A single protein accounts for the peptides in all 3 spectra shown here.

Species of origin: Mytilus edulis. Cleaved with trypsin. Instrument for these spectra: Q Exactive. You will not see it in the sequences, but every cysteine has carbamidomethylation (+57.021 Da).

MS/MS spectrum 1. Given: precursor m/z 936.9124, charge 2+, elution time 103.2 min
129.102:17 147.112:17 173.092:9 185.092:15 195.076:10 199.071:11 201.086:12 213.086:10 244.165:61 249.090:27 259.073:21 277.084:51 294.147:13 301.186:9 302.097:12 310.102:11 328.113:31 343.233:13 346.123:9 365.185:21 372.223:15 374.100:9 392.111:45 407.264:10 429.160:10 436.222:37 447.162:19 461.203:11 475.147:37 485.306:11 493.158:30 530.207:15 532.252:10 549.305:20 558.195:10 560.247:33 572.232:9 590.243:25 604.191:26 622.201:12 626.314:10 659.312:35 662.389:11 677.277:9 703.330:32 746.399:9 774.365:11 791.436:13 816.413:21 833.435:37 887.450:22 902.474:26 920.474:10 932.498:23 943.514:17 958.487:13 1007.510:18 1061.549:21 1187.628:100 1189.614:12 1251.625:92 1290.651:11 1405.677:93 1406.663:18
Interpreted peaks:
147.112 → y1 +K
294.147 → y2 +M[Oxidation]
365.185 → y3 +A
436.222 → y4 +A
549.305 → y5 +L
662.389 → y6 +L
791.436 → y7 +E
920.474 → y8 +E
1007.510 → y9 +S
1251.625 → y11 +PF
626.314 → y11^2
277.084 → b2 +M[Oxidation]E
392.111 → b3 +D
493.158 → b4 +T
622.201 → b5 +E
129.102 → y1-H2O
301.186 → y3-CH4SO
372.223 → y4-CH4SO
485.306 → y5-CH4SO
1187.628 → y11-CH4SO
213.086 → b2-CH4SO
259.073 → b2-H2O
328.113 → b3-CH4SO
374.100 → b3-H2O
429.160 → b4-CH4SO
475.147 → b4-H2O
604.191 → b5-H2O
249.090 → a2
346.123 → int EDT
461.203 → int EPFS
590.243 → int PFSEE
703.330 → int PFSEEL
Rank 1: M[Oxidation]EDTEPFSEELLAAM[Oxidation]K [0.99]

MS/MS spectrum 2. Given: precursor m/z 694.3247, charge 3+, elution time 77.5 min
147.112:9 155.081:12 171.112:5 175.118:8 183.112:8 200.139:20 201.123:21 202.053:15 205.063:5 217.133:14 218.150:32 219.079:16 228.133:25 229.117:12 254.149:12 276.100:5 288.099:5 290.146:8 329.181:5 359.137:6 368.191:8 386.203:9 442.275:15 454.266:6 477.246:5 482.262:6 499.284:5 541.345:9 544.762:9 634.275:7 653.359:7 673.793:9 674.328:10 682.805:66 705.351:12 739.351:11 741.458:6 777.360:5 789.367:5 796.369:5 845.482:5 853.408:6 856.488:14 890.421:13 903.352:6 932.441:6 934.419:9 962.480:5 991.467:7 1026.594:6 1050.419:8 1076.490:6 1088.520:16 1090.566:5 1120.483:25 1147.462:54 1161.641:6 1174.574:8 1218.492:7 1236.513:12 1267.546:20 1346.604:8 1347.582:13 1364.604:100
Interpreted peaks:
147.112 → y1 +K
218.150 → y2 +A
705.351 → y6
934.419 → y8 +ND
1120.483 → y10 +GE
1267.546 → y11 +F
634.275 → y11^2
1364.604 → y12 +P
682.805 → y12^2
739.351 → y13^2 +I
796.369 → y14^2 +N
219.079 → b2 +AM[Oxidation]
276.100 → b3 +G
200.139 → y2-H2O
201.123 → y2-NH3
1346.604 → y12-H2O
1347.582 → y12-NH3
673.793 → y12-H2O^2
155.081 → b2-CH4SO
359.137 → b4-H2O
653.359 → b7-CH4SO
205.063 → int M[Oxidation]G
228.133 → int LN
329.181 → int TLN
386.203 → int GTLN
Rank 1: AM[Oxidation]GTLNIPFGENDRESDAK [0.99]

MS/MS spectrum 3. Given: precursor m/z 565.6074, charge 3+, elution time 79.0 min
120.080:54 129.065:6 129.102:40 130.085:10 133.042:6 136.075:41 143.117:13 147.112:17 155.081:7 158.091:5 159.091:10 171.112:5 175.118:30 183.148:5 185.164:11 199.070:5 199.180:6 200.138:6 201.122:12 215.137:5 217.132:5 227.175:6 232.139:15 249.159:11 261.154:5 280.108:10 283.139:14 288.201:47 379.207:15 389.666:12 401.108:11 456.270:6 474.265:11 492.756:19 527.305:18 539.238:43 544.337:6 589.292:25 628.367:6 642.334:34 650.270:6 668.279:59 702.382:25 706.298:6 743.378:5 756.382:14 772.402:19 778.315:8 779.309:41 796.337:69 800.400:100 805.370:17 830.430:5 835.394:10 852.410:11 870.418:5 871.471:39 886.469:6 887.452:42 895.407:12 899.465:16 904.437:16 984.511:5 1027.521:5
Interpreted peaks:
175.118 → y1 +R
232.139 → y2 +G
379.207 → y3 +F
539.238 → y4 +C
668.279 → y5 +E
796.337 → y6 +Q
895.407 → y7 +V
456.270 → b3 +RLW
527.305 → b4 +A
642.334 → b5 +D
743.378 → b6 +T
800.400 → b7 +G
899.465 → b8 +V
1027.521 → b9 +Q
158.091 → y1-NH3
650.270 → y5-H2O
779.309 → y6-NH3
389.666 → y6-H2O^2
772.402 → a7
871.471 → a8
120.080 → immonium F
133.042 → immonium C(cam)
159.091 → immonium W
Rank 1: RLWADTGVQECFGR [0.99]

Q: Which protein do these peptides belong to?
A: GNAO (MEDL_18185, A0A8S3RAD4).

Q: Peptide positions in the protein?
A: AMGTLNIPFGENDRESDAK (87-105), MEDTEPFSEELLAAMK (114-129), RLWADTGVQECFGR (130-143).

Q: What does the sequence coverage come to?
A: 49 of 354 amino acid residues (14%).